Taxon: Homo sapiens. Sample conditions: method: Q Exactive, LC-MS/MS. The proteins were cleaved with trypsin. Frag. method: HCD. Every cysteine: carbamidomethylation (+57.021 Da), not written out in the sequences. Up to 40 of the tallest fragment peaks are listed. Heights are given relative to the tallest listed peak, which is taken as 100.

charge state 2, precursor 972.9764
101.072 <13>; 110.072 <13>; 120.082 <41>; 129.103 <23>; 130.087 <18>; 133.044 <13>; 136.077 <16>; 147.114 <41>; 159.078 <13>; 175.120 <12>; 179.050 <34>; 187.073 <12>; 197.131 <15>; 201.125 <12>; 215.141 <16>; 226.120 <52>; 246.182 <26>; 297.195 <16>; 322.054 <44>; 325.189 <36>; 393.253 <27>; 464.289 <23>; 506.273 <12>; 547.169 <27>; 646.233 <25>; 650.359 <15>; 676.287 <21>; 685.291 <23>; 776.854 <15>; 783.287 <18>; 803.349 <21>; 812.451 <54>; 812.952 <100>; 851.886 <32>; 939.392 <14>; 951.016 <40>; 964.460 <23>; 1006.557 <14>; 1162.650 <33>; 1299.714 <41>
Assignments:
812.952 y15²⁺
120.082 immonium F
1299.714 y12
147.114 y1
1162.650 y11
547.169 b4
393.253 y3
246.182 y2
646.233 b5
464.289 y4
129.103 y1-H2O
964.460 p-NH3²⁺
676.287 b12-NH3²⁺
783.287 b6
130.087 y1-NH3
215.141 int TI
776.854 b14²⁺
197.131 int TI-H2O
650.359 y12²⁺
939.392 b8
1006.557 y9
110.072 immonium H
133.044 a1
Ranking:
1. CCPQ(+0.98)VHGVVNDTIAFVK 0.99
Formula: C84H133N23O26S2
Intensity explained: 58%
Bonds covered: 9 of 16
Taxon: Homo sapiens
Observed mass: 1943.938 Da
Residues the ladder does not order: P3-Q4, G7-V8, V9-I13